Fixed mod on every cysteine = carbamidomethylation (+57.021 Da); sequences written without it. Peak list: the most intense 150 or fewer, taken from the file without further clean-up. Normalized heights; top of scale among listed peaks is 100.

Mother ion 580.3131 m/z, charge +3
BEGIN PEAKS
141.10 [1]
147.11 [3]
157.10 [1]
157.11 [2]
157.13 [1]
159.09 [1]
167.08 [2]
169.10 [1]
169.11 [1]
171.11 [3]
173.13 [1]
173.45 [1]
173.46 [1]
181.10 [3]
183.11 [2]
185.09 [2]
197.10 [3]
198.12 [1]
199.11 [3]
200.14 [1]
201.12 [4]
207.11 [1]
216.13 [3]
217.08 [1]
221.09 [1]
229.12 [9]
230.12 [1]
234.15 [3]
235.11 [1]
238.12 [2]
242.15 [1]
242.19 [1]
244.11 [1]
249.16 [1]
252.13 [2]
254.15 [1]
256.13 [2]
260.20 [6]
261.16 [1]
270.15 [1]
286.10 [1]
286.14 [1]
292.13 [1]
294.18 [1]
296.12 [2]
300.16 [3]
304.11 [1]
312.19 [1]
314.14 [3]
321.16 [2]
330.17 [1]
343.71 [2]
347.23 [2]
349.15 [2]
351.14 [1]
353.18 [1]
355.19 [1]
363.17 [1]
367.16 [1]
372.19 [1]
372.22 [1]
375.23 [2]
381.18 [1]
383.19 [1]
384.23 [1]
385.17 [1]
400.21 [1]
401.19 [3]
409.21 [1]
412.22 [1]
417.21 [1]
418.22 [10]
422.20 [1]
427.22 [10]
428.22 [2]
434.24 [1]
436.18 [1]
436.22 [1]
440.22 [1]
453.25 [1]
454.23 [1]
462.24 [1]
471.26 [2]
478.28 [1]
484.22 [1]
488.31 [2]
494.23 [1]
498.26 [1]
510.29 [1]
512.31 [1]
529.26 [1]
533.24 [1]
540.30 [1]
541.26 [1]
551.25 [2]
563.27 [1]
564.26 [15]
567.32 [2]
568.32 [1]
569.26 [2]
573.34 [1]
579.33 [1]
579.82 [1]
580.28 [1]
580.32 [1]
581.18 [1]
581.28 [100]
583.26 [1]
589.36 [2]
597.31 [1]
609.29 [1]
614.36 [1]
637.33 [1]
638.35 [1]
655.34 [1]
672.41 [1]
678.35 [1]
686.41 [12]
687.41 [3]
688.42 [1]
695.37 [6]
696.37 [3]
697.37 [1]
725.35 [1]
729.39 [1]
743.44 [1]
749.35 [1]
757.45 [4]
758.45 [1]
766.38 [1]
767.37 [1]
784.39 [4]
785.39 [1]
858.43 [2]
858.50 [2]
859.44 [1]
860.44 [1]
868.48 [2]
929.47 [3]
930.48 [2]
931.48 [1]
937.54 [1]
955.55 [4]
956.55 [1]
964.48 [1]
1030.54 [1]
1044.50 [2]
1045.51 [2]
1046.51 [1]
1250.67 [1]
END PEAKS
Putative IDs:
1. SKPSAPSEPTAPTIDIK | 99%
Theoretical neutral mass: 1737.9149 Da
Mass error: +1.5 ppm
Explained intensity: 29%
Protein match: Autotransporter beta-domain protein (HMPREF0397_1283, D5RDJ8)
Protein positions: 223-239
Order taken from the database: S1-K2, S4-A5, P6-S7
Annotation: 686.41 is y6; 427.22 is internal PTID; 260.20 is y2; 757.45 is y7; 955.55 is y9; 784.39 is b8; 216.13 is b2; 199.11 is b2-NH3; 147.11 is y1; 687.41 is y6 13C; 314.14 is internal PSE; 238.12 is internal PSA-H2O; 256.13 is internal PSA; 569.26 is internal PSAPSE; 858.50 is y8; 296.12 is internal PSE-H2O; 252.13 is internal PTA-H2O; 375.23 is y3; 428.22 is internal PTID 13C; 471.26 is b5; 343.71 is y6++; 488.31 is y4; 589.36 is y5; 540.30 is internal PTIDI; 937.54 is y9-H2O; 637.33 is b7-H2O; 758.45 is y7 13C; 478.28 is y9++; 956.55 is y9 13C; 198.12 is b2-H2O; 766.38 is b8-H2O; 454.23 is b5-NH3; 785.39 is b8 13C; 330.17 is internal TID; 270.15 is internal PTA; 157.10 is b3++; 688.42 is y6 13C2; 964.48 is b10-H2O; 655.34 is b7; 294.18 is internal PTI-H2O; 440.22 is internal PSAPS; 767.37 is b8-NH3; 353.18 is internal PSAP; 312.19 is internal PTI; 242.19 is y2-H2O; 384.23 is internal KPSA; 453.25 is b5-H2O; 385.17 is internal APSE; 1250.67 is y12-H2O

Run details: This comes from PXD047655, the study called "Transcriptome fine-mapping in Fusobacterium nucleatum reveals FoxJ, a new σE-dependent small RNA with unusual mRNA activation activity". The specimen is from Fusobacterium nucleatum subsp. nucleatum ATCC 23726. Recorded for this sample: strain: ATCC 23726; material: cells; genome: NZ_CP028109.1. The protease here was trypsin. The measurements used Orbitrap Fusion as the mass spectrometer and HCD for fragmentation.